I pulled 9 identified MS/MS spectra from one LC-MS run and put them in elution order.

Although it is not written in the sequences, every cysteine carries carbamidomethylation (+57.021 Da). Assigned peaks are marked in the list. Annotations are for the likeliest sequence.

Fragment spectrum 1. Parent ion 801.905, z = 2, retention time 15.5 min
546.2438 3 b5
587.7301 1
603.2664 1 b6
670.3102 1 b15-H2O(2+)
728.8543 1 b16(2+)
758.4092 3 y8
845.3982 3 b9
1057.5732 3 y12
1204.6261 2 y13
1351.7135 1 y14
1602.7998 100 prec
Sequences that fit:
* GGHFFGGGKPAGAESVK [good, 90%]

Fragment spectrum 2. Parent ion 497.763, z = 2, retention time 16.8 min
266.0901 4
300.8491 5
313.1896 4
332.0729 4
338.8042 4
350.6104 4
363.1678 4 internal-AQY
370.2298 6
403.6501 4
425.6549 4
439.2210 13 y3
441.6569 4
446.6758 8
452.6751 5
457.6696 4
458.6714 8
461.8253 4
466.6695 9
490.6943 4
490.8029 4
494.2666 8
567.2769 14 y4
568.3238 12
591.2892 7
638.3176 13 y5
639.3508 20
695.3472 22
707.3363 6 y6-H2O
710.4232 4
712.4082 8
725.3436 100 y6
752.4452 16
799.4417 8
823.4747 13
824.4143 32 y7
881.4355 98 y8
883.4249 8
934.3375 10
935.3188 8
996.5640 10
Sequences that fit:
* LGVSAQYEK [firm, 99%]

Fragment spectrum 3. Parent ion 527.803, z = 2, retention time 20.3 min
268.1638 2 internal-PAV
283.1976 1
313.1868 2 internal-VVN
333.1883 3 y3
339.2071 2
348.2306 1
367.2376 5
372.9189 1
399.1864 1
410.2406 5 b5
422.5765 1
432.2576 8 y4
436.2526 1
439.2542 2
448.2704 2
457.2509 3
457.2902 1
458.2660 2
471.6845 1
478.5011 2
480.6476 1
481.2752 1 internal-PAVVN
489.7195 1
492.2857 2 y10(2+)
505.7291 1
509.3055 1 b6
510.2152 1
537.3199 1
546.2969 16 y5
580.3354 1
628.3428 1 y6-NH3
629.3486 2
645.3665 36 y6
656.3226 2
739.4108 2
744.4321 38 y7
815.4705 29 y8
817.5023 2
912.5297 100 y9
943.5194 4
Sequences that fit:
* AAPAVVNVASR [firm, 99%]

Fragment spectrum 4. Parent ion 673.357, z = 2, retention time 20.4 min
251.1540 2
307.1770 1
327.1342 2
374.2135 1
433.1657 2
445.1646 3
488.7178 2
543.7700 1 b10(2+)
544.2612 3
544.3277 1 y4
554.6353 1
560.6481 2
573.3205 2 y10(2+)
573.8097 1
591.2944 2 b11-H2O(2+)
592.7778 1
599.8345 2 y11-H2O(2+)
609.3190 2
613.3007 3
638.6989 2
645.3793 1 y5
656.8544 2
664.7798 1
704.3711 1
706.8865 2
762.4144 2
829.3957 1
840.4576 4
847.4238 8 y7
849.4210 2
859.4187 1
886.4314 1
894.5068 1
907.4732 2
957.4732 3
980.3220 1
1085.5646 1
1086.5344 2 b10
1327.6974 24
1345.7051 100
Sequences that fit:
* EAGLKSDTFHLK [good, 90%]

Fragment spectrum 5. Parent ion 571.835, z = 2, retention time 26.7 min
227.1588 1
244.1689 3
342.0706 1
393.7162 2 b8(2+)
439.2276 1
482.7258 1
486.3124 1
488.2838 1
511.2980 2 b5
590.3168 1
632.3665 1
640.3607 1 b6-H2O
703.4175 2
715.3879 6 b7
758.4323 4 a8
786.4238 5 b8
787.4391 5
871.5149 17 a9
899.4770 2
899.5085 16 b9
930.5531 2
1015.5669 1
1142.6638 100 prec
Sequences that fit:
* GRPTVFGALPK [good, 90%]

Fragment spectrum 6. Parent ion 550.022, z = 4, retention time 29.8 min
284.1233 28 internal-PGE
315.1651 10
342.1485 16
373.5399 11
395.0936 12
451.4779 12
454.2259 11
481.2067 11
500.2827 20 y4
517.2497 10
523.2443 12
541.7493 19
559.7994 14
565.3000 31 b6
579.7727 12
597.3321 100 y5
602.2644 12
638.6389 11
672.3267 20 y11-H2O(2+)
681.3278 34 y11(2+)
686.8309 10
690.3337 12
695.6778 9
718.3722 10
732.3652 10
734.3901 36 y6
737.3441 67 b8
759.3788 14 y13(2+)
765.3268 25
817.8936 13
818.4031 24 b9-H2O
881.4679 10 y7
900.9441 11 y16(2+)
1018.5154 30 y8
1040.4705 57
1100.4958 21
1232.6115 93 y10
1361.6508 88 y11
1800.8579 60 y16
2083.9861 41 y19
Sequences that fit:
* LPGEPADGVEDVHFHPVEPR [firm, 99%]

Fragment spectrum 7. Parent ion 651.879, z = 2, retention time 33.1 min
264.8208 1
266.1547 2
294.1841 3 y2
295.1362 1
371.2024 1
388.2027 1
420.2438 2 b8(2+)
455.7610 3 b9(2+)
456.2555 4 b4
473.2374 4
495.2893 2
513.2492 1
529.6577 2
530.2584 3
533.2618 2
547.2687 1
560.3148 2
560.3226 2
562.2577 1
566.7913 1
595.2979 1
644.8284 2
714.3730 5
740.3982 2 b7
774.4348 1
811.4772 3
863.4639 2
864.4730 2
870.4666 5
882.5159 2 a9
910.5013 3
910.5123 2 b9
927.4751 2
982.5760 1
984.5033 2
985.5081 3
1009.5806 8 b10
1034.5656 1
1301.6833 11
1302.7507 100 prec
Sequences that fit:
* LRADGLNVAVFK [good, 90%]

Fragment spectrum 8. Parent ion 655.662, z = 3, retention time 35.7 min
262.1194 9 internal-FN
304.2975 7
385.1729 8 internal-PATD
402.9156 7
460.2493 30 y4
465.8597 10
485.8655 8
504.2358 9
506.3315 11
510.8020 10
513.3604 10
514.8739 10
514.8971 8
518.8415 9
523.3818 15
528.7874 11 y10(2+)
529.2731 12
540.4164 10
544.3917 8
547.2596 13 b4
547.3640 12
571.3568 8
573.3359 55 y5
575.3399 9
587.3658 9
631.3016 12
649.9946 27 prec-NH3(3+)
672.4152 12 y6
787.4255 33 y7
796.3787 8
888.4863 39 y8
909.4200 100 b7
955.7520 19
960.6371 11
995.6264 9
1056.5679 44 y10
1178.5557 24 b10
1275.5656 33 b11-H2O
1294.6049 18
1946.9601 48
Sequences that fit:
* RDQFTFNPATDVISPTR [good, 90%]

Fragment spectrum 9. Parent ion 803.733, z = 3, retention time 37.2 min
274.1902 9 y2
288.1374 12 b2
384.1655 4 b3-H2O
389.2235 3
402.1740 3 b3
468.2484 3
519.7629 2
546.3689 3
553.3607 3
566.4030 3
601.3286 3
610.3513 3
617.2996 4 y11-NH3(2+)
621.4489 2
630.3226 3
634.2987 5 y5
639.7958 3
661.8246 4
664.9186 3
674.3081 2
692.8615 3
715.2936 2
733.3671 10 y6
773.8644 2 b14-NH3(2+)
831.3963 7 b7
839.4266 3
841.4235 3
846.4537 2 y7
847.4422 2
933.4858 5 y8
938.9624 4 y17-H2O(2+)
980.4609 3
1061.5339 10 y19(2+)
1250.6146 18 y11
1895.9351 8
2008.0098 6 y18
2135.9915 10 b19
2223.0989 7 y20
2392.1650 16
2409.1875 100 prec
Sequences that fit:
* WTNLTNTEKAPGYSLVNMDVR [firm, 99%]

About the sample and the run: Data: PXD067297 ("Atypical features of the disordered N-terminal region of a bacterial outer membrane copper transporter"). The sample was taken from Caulobacter vibrioides NA1000. Sample conditions: strain: NA1000; medium: PYE. Cleaved with trypsin. Run on timsTOF Pro.